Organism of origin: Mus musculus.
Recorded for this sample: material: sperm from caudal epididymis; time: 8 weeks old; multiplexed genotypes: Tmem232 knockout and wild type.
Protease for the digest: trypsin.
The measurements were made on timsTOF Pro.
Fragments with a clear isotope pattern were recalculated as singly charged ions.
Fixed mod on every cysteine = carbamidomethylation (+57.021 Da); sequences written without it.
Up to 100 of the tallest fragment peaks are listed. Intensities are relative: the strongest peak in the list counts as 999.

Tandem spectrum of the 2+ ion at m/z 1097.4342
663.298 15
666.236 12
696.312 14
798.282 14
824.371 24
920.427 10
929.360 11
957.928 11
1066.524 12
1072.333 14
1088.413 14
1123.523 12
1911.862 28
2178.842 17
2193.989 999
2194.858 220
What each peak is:
ion	m/z
y5	696.312
y6	824.371
y7-NH3	920.427
y16-H2O++	929.360
b9	1072.333
precursor-H2O++	1088.413
ID: GCTQSCSCMGGAIQCQNFK (confidence 60%)
Observed mass: 2192.854 Da